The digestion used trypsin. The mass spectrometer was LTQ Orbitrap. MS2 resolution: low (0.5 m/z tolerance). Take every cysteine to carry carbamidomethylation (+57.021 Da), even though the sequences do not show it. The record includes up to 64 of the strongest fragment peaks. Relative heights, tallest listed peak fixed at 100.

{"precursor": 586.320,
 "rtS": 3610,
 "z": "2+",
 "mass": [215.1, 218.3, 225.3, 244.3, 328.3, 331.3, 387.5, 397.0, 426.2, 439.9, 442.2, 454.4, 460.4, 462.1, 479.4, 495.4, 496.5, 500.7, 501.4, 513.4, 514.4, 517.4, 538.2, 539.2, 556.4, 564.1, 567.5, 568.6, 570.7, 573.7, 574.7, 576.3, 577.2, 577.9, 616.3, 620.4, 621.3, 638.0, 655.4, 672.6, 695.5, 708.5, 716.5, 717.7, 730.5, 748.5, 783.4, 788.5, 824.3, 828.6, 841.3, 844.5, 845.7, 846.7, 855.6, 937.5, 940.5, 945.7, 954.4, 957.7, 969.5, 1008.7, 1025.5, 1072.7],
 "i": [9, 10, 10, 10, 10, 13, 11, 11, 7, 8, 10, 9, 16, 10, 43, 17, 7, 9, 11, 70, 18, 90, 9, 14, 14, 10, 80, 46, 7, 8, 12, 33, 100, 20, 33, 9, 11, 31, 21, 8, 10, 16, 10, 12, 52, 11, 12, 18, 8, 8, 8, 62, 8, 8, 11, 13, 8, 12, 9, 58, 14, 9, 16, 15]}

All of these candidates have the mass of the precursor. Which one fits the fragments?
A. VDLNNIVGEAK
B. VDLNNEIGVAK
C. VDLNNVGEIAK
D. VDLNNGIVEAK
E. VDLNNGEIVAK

Candidate C, VDLNNVGEIAK.

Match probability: 99%
Peak assignments:
mz,ion
577.2,p-H2O^2+
517.4,y5
844.5,y8
957.7,y9
730.5,y7
479.4,y9^2+
616.3,y6
655.4,b6
460.4,y4
1025.5,b10
1072.7,y10
556.4,b5
331.3,y3
937.5,b9-NH3
218.3,y2
442.2,b4
328.3,b3
215.1,b2
940.5,y9-NH3
824.3,b8-NH3